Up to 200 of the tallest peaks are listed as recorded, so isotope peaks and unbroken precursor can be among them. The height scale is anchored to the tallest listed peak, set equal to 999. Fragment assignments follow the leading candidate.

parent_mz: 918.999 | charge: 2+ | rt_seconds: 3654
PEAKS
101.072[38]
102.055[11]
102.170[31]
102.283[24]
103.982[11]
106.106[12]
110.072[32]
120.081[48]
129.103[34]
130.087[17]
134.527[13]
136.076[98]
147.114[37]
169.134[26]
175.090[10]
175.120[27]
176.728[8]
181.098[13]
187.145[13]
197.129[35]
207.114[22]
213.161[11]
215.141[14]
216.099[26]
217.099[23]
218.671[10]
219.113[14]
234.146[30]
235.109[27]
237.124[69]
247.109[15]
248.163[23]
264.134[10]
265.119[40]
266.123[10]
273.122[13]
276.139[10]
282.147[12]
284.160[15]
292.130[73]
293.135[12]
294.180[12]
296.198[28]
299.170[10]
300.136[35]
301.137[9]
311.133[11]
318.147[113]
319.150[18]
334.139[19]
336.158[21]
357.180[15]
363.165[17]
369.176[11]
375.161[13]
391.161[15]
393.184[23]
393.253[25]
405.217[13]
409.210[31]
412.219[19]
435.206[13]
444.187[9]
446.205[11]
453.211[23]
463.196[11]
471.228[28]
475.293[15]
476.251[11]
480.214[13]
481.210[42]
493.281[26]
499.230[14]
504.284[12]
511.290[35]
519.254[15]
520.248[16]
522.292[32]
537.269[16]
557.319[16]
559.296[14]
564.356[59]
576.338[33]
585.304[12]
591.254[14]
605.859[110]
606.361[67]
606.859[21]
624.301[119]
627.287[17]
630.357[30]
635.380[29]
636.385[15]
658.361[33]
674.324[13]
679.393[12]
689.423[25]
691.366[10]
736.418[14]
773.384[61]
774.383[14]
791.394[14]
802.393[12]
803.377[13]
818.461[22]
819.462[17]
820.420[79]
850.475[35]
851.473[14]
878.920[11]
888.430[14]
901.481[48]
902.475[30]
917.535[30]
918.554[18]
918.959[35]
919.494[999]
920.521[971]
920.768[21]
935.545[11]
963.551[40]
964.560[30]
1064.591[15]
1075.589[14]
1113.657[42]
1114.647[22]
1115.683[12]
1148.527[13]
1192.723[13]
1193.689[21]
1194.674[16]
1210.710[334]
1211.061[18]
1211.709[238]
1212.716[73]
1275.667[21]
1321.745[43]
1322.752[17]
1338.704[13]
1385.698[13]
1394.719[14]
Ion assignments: 147.114: y1+ +K, 248.163: y2+ +T, 475.293: y4+ +NI, 576.338: y5+ +T, 689.423: y6+ +I, 818.461: y7+ +E, 1113.657: y10+ +PVV, 1210.710: y11+ +P, 605.859: y11++, 235.109: b2+ +FS, 336.158: b3+ +T, 627.287: b5+ +YQ, 129.103: y1-H2O+, 130.087: y1-NH3+, 1193.689: y11-NH3+, 1321.745: y12-NH3+, 217.099: b2-H2O+, 318.147: b3-H2O+, 481.210: b4-H2O+, 803.377: b7-H2O+, 207.114: a2+, 294.180: internal-PPV, 296.198: internal-PVV, 393.253: internal-PPVV, 480.214: internal-STYQ, 522.292: internal-PPVVE, 635.380: internal-PPVVEI, 101.072: Imm-Q, 102.055: Imm-E, 120.081: Imm-F, 136.076: Imm-Y, 319.150: b3-H2O+ isotope, 606.361: y11++ isotope, 606.859: y11++ 2nd isotope, 636.385: internal-PPVVEI isotope, 819.462: y7+ isotope, 1211.709: y11+ isotope, 1212.716: y11+ 2nd isotope, 1322.752: y12-NH3+ isotope
Proposed sequence: FSTYQPPVVEITNITK [confident, 99%]
Modifications: none; Calculated mass: 1835.9669 Da; Share of listed intensity explained: 31%; Source protein: Maintenance of telomere capping protein 3, mitochondrial (MTC3, P53077); Residues: 15-30; Taxon: Saccharomyces cerevisiae

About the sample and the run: organism=Saccharomyces cerevisiae. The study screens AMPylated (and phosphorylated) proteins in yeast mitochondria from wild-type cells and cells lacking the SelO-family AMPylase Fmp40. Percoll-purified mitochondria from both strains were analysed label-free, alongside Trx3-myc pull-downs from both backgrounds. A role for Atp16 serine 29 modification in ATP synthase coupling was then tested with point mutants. Conditions of this sample: material: mitochondria; genotype: wild type; method: Orbitrap Exploris 480, DDA positive mode. The proteins had been digested by trypsin. The method of fragmentation was HCD.